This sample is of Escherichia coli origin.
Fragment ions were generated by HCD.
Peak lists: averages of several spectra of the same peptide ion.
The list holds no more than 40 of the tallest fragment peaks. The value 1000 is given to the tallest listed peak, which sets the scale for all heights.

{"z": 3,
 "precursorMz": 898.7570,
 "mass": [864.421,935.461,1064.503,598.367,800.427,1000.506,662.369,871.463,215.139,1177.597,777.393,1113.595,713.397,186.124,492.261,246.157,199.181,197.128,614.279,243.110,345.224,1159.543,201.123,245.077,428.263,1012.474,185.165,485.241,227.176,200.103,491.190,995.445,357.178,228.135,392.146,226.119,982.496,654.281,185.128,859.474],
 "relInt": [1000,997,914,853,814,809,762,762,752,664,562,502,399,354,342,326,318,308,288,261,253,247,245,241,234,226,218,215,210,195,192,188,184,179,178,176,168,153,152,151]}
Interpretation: IENQEGLN[Deamidated]NFDEILEASDGIM[Oxidation]VAR
ID confidence: 0.50
Also possible: IENQEGLNN[Deamidated]FDEILEASDGIM[Oxidation]VAR (prob. 0.45)
Localization is not certain.
Source protein: Pyruvate kinase I (pykF, P0AD61)
Species: Escherichia coli
Annotation for the leading candidate: 199.18 = int. IL-CO; 215.14 = a2; 227.18 = int. IL; 243.11 = int. NQ; 245.08 = int. DE; 246.16 = y2; 345.22 = y3; 357.18 = b3; 392.15 = int. FDE; 428.26 = y4-CH4SO; 485.24 = b4; 492.26 = y4; 598.37 = y6-CH4SO; 614.28 = b5; 654.28 = b6-NH3; 662.37 = y6; 713.40 = y7-CH4SO; 777.39 = y7; 800.43 = y8-CH4SO; 864.42 = y8; 871.46 = y9-CH4SO; 935.46 = y9; 995.45 = b9-H2O; 1000.51 = y10-CH4SO; 1012.47 = y18²⁺; 1064.50 = y10; 1113.60 = y11-CH4SO; 1177.60 = y11